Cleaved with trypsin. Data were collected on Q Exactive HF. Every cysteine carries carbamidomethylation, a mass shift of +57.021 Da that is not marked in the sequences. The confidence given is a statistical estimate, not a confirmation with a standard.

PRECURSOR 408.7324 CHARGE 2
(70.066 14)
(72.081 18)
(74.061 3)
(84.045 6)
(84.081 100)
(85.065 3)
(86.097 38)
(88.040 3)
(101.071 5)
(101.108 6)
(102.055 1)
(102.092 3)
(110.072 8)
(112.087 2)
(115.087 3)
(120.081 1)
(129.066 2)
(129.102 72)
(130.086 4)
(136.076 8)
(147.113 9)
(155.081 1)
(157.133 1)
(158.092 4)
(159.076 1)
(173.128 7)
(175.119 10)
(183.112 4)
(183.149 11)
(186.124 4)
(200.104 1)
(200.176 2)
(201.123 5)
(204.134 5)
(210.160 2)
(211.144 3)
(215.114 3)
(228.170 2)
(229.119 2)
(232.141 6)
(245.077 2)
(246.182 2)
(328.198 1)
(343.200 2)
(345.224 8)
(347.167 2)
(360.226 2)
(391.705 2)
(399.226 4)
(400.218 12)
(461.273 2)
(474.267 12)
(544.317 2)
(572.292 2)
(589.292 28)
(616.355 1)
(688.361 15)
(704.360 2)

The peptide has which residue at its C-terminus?
Arginine (R).

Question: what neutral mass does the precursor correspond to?
Using (m/z − 1.00728) × 2, the mass is 815.450 Da.

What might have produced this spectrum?
KVDEIGR (prob. 90%)

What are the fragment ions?
72.081 is imm V; 84.045 is imm E-18; 84.081 is imm K-17; 86.097 is imm L/I; 88.040 is imm D; 101.108 is a1; 102.055 is imm E; 112.087 is imm R-17; 158.092 is y1-17; 175.119 is y1; 200.176 is a2; 210.160 is b2-18; 211.144 is b2-17; 215.114 is y2-17; 228.170 is b2; 232.141 is y2; 328.198 is y3-17; 343.200 is b3; 345.224 is y3; 400.218 is prec-17(2+); 474.267 is y4; 589.292 is y5; 688.361 is y6

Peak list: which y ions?
y1, y2, y3, y4, y5 and y6.

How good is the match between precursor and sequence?
Theoretical m/z = 408.7323, thus error = +0.2 ppm.

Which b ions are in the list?
b2 and b3.